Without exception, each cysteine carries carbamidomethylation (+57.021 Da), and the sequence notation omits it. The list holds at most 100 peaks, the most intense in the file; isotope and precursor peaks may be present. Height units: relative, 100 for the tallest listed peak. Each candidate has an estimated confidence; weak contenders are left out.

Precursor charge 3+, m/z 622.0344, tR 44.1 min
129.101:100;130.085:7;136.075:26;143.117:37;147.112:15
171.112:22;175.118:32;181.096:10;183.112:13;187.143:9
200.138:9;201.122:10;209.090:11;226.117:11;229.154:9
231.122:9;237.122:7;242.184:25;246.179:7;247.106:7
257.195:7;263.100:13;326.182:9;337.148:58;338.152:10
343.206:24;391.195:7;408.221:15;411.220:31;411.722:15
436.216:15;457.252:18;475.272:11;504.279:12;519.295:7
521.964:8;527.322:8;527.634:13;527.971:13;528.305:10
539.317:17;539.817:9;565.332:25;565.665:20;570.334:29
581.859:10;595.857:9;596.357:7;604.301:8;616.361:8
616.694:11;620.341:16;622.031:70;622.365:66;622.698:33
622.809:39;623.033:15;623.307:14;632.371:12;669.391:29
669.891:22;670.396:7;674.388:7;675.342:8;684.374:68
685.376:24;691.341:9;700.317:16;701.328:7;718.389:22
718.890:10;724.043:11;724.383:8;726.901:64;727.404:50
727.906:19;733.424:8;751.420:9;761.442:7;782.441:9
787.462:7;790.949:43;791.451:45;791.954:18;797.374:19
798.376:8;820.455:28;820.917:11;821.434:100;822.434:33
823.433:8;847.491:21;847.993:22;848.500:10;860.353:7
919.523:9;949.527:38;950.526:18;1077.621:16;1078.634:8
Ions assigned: 175.12 y_1, 343.21 y_3, 457.25 y_4, 570.33 y_5, 684.37 y_6, 821.43 y_7, 411.22 y_7^2+, 949.53 y_8, 475.27 y_8^2+, 1077.62 y_9, 539.32 y_9^2+, 595.86 y_10^2+, 669.39 y_11^2+, 726.90 y_12^2+, 790.95 y_13^2+, 527.63 y_13^3+, 847.49 y_14^2+, 565.33 y_14^3+, 171.11 b_2, 527.32 b_5, 674.39 b_6, 787.46 b_7, 761.44 b_13^2+, 326.18 y_3-NH3, 718.39 y_12-NH3^2+, 782.44 y_13-NH3^2+, 581.86 b_10-H2O^2+, 143.12 a_2, 616.36 p-NH3^3+, 622.03 p^3+, 242.18 int(LK), 257.20 int(KK), 263.10 int(DF), 391.20 int(KDF), 504.28 int(LKDF), 411.72 y_7^2+ isotope, 527.97 y_13^3+ isotope, 528.31 y_13^3+ 2nd isotope, 539.82 y_9^2+ isotope, 565.67 y_14^3+ isotope, 596.36 y_10^2+ isotope, 616.69 p-NH3^3+ isotope, 622.37 p^3+ isotope, 622.70 p^3+ 2nd isotope, 623.03 p^3+ 3rd isotope, 669.89 y_11^2+ isotope, 670.40 y_11^2+ 2nd isotope, 685.38 y_6 isotope, 718.89 y_12-NH3^2+ isotope, 727.40 y_12^2+ isotope, 727.91 y_12^2+ 2nd isotope, 791.45 y_13^2+ isotope, 791.95 y_13^2+ 2nd isotope, 822.43 y_7 isotope, 823.43 y_7 2nd isotope, 847.99 y_14^2+ isotope, 848.50 y_14^2+ 2nd isotope, 950.53 y_8 isotope, 1078.63 y_9 isotope
Candidate sequences:
* GLLKDFLKKHNLNPAR (near certain)
Mods: none
Formula: C85H142N26O21
Calculated monoisotopic mass: 1863.0843 Da
Matched intensity: 69%
Measured neutral mass: 1863.081 Da
Residues the ladder does not order: G1-L2, P14-A15

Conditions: This sample is of Homo sapiens origin. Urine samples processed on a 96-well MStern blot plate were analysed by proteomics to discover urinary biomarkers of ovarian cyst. Sample details: material: urine; method: MStern blot, Q Exactive, 75 min gradient, DDA. Protein digestion was performed with trypsin. The spectra were recorded with HCD fragmentation.